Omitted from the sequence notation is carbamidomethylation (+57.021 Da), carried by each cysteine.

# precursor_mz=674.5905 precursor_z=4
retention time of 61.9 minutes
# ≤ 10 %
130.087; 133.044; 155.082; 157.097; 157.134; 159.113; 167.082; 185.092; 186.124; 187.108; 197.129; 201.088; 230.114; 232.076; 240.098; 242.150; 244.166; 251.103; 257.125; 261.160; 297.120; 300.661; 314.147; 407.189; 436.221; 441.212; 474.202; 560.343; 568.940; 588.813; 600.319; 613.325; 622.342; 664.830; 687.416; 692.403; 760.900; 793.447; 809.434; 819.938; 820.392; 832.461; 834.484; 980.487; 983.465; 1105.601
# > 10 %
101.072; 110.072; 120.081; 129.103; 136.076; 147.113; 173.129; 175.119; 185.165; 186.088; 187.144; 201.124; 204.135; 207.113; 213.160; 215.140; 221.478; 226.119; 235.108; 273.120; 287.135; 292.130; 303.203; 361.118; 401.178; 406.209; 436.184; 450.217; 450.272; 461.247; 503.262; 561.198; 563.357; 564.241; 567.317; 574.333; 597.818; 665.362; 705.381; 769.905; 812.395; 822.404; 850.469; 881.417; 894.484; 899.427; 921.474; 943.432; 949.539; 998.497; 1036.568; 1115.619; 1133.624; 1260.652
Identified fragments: 147.113 is y1, 204.135 is y2, 303.203 is y3, 450.272 is y4, 563.357 is y5, 692.403 is y6, 793.447 is y7, 850.469 is y8, 949.539 is y9, 1036.568 is y10, 1133.624 is y11, 567.317 is y11²⁺, 406.209 is b4, 503.262 is b5, 600.319 is b6, 300.661 is b6²⁺, 812.395 is b8, 899.427 is b9, 450.217 is b9²⁺, 998.497 is b10, 129.103 is y1-H2O, 130.087 is y1-NH3, 186.124 is y2-H2O, 187.108 is y2-NH3, 832.461 is y8-H2O, 1115.619 is y11-H2O, 622.342 is y12-H2O²⁺, 881.417 is b9-H2O, 441.212 is b9-H2O²⁺, 980.487 is b10-H2O, 155.082 is internal GP, 157.097 is internal VG, 167.082 is internal PS-H2O, 185.092 is internal PS, 186.088 is internal GQ, 226.119 is internal QP, 251.103 is internal YS, 257.125 is internal QQ, 261.160 is internal IF, 273.120 is internal SGQ, 314.147 is internal GQQ, 401.178 is internal SGQQ, 436.184 is internal YSGQ, 101.072 is imm. Q, 120.081 is imm. F, 136.076 is imm. Y
Peptide matches:
* KYGGPPPDSVYSGQQPSVGTEIFVGK via the M+1 peak - 90%
Modified residues: none | Bonds covered: 17 of 25 | Source protein: Heterogeneous nuclear ribonucleoprotein Q (SYNCRIP, O60506) | Organism: Homo sapiens | Neutral mass: 2694.333 Da (M+1 peak) | Residues whose order the peaks leave open: K1-G4, P7-D8, Y11-Q15

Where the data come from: This one is from Homo sapiens. Experimental condition: material: bladder tissue; method: LC-MS/MS, Q Exactive HF. Proteolytic enzyme: trypsin. The data were collected using HCD fragmentation.